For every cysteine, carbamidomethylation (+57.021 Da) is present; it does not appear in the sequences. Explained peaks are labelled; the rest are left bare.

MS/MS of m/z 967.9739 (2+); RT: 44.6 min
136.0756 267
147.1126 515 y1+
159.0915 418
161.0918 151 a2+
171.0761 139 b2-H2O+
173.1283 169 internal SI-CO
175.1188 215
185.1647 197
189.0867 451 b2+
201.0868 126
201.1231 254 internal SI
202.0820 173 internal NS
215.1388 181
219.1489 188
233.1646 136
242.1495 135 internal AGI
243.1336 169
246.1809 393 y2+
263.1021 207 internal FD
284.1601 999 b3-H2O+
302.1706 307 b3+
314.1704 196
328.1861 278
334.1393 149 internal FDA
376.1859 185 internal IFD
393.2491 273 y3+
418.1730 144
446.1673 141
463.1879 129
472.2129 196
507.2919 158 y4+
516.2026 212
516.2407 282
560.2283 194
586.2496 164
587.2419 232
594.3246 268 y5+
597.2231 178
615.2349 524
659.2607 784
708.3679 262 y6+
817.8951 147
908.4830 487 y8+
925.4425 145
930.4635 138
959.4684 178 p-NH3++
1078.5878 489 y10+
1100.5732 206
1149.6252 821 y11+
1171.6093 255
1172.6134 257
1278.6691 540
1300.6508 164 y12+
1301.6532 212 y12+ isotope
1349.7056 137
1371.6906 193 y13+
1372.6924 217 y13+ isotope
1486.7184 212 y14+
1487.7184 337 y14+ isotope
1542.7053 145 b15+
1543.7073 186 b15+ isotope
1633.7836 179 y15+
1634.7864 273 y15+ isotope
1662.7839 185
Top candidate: TSIFDAEAGISLNSNFVK with a sodium ion in place of a proton (+21.982 Da); the site is not settled (confidence 90%)
From protein: Glyceraldehyde-3-phosphate dehydrogenase (Cthe_0137, A3DBP9)
Position in protein: 291-308
Taxon: Acetivibrio thermocellus

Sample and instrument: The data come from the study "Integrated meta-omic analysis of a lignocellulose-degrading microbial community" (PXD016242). Sample conditions: organism: SEM1b microbial consortium (Ruminiclostridium thermocellum, Coprothermobacter proteolyticus, Methanothermobacter thermautotrophicus and others); material: cells from culture; medium: spruce cellulose medium; time: 13 h. Proteolysis: trypsin. Fragmentation by HCD; spectra measured on Q Exactive.